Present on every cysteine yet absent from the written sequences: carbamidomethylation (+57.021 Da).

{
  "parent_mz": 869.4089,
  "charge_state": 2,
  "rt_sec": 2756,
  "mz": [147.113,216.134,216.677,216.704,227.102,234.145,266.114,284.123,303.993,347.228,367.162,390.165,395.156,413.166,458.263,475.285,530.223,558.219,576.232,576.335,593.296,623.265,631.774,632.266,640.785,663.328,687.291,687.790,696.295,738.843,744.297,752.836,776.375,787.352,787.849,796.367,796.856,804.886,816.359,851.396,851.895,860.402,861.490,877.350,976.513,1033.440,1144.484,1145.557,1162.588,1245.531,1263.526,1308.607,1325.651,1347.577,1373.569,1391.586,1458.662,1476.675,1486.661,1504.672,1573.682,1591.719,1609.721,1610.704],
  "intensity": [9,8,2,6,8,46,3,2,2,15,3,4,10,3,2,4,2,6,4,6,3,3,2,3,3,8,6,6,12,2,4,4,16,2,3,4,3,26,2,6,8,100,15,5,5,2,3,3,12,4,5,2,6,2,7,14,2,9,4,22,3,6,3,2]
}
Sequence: EGPEYWDRETQISK (confidence 99%)
Modified residues: none
Precursor mass error: +1.5 ppm
Bond coverage: 12 of 13
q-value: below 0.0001
Precursor neutral mass: 1736.803 Da
Ion assignments: 147.11 y1; 234.15 y2; 347.23 y3; 475.29 y4; 576.34 y5; 976.51 y8; 1162.59 y9; 1325.65 y10; 663.33 y10^2; 776.38 y12^2; 804.89 y13^2; 284.12 b3; 413.17 b4; 576.23 b5; 1033.44 b8; 1263.53 b10; 632.27 b10^2; 1391.59 b11; 696.30 b11^2; 1504.67 b12; 752.84 b12^2; 1591.72 b13; 216.13 y2-18; 458.26 y4-17; 1145.56 y9-17; 1308.61 y10-17; 266.11 b3-18; 395.16 b4-18; 558.22 b5-18; 744.30 b6-18; 1144.48 b9-18; 1245.53 b10-18; 623.27 b10-18^2; 1373.57 b11-18; 687.29 b11-18^2; 687.79 b11-17^2; 1486.66 b12-18; 1573.68 b13-18; 787.35 b13-18^2; 787.85 b13-17^2; 1476.68 a12; 860.40 parent-18^2; 227.10 int(PE); 390.17 int(PEY)

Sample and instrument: Taxonomy: Bos taurus. Sample conditions: material: testes parenchyma. Proteins were digested with trypsin. MS/MS on Q Exactive, fragmentation by HCD.